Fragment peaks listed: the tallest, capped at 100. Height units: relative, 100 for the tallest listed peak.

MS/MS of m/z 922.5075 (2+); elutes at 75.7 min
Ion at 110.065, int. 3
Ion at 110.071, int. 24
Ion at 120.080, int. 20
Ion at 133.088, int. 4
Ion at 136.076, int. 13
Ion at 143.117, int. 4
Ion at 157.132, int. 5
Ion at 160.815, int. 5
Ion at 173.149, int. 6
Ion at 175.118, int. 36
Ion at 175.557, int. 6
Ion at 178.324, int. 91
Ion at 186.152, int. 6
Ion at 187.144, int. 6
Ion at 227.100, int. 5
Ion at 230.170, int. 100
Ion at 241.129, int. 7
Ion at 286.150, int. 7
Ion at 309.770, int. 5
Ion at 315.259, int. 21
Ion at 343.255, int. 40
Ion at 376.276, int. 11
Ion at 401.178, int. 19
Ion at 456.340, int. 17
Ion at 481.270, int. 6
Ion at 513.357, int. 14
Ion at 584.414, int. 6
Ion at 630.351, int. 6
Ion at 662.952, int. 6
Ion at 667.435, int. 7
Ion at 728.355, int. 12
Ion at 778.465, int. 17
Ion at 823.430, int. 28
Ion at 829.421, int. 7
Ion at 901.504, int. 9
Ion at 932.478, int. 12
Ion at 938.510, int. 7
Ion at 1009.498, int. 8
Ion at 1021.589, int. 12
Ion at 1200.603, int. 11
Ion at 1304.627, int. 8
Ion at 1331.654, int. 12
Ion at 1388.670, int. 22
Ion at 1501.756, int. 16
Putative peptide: [+229.1629]-LLGPGPAADFSVSVER 90%
Modifications: a TMT 6/10/11-plex tag on the N-terminus | Elemental formula: C80[13C]4H135N20[15N]O25 | Error: -2.1 ppm | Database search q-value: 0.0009 | Protein: Alpha-N-acetylglucosaminidase (NAGLU, P54802) | Protein's organism: Homo sapiens | Measured neutral mass: 1843.000 Da
Ions assigned:
  175.118 y1
  823.430 y7
  1009.498 y9
  1331.654 y13
  1388.670 y14
  1501.756 y15
  343.255 b1
  456.340 b2
  513.357 b3
  667.435 b5
  1021.589 b9
  286.150 y2-H2O
  315.259 a1
  120.080 imm F
  230.170 whole tag

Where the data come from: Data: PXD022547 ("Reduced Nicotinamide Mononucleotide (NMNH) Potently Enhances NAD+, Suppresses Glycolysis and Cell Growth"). Sample from Homo sapiens. Sample details: material: cultured cells. Digestion protease: trypsin. For these measurements the instrument was Orbitrap Fusion Lumos and fragmentation was done by HCD.